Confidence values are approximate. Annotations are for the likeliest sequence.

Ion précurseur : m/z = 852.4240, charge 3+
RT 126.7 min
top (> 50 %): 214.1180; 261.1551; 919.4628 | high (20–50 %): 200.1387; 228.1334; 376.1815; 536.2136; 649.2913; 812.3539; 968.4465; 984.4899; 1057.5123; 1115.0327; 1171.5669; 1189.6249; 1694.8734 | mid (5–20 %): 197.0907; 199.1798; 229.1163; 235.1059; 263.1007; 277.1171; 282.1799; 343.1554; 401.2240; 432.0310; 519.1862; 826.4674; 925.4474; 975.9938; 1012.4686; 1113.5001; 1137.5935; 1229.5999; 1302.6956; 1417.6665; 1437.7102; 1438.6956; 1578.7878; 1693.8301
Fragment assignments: 261.1551 y2 +NK, 376.1815 y3 +D, 536.2136 y4 +C(cam), 649.2913 y5 +L, 812.3539 y6 +Y, 925.4474 y7 +L, 1012.4686 y8 +S, 1437.7102 y12, 919.4628 y15++ +PFR, 1057.5123 y17++ +FE, 1115.0327 y18++ +D, 1171.5669 y19++ +I, 214.1180 b2 +VN, 519.1862 y4-NH3, 197.0907 b2-NH3, 200.1387 int. NI-CO, 228.1334 int. NI, 229.1163 int. ID, 235.1059 int. DF-CO, 263.1007 int. DF, 277.1171 int. FE
First choice: VNIDFEPFRPINTSLYLC(cam)DNK 99%
Modified residues: carbamidomethylation on C18; Calculated monoisotopic mass: 2554.2526 Da; Backbone bonds with an ion: 12 of 20; Protein match: Eukaryotic peptide chain release factor subunit 1 (MEDL_37556, A0A8S3STS9); Position in protein: 112-132; Species: Mytilus edulis; Precursor neutral mass: 2554.250 Da; Order taken from the database: V1-N2, F5-E6, P7-R9, P10-T13, N20-K21

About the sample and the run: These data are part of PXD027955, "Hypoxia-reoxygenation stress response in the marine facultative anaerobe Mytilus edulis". This one is from Mytilus edulis. Conditions of this sample: material: digestive gland mitochondria; extract: phosphoprotein enrichment; treatment: normoxic control. The protease used was trypsin. MS used: Q Exactive.